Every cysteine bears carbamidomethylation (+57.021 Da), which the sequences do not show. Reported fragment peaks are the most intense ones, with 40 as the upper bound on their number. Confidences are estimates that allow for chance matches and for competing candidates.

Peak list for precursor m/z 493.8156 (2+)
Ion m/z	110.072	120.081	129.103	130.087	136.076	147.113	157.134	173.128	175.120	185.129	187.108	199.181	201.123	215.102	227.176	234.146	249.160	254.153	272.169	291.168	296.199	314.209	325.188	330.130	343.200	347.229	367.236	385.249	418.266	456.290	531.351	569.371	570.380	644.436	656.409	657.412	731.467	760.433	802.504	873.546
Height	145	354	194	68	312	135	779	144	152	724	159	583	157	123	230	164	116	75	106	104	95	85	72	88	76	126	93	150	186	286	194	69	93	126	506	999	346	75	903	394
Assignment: LAASLLALSK [99%]
Modified residues: none
Chemical formula: C45H83N11O13
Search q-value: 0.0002
Measured neutral mass: 985.617 Da
Order taken from the database: none
Peak labels: 129.103: y1-H2O; 130.087: y1-NH3; 147.113: y1; 157.134: a2; 173.128: SL-CO internal; 185.129: b2; 199.181: LL-CO internal; 201.123: SL internal; 227.176: LL internal; 234.146: y2; 314.209: y6-NH3++; 325.188: b4-H2O; 343.200: b4; 347.229: y3; 385.249: ASLL internal; 418.266: y4; 456.290: b5; 531.351: y5; 569.371: b6; 644.436: y6; 731.467: y7; 802.504: y8; 873.546: y9

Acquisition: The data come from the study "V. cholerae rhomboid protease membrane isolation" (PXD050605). Sample source (organism): Vibrio cholerae O1 biovar El Tor str. N16961. Cells lysed by French Press, membranes pelleted by ultracentrifugation, SDS-PAGE gel cut into 10 bands, in-gel trypsin digestion, nanoLC-MS/MS on Orbitrap Fusion Lumos, data-dependent acquisition. The sample: strain: N16961; material: membrane fraction; fraction: gel band 10. The peptides result from digestion with trypsin. Acquisition was done on Orbitrap Fusion Lumos.